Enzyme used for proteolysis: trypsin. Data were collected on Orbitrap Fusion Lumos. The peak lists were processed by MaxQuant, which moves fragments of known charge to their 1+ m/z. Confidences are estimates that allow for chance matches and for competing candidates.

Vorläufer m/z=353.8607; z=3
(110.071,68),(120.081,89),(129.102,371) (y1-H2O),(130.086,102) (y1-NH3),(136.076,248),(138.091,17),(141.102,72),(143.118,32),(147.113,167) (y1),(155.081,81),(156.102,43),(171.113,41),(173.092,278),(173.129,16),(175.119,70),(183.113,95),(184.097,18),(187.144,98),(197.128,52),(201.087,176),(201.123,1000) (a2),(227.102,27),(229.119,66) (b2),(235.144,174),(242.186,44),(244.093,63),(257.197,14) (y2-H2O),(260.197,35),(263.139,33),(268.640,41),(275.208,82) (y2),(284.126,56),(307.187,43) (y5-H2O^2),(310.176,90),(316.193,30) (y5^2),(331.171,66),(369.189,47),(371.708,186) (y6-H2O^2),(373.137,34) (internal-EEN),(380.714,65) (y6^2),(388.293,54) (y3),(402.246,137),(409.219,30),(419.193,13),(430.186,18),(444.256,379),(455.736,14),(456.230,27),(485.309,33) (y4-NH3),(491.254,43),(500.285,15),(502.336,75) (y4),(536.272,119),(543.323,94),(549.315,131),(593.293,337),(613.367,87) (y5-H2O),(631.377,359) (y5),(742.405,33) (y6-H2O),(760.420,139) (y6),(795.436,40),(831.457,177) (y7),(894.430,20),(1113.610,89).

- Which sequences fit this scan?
  DLAEENLKK
Certainty: 0.99

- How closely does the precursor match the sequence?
  Calculation gives m/z 353.8609, hence an error of -0.5 ppm.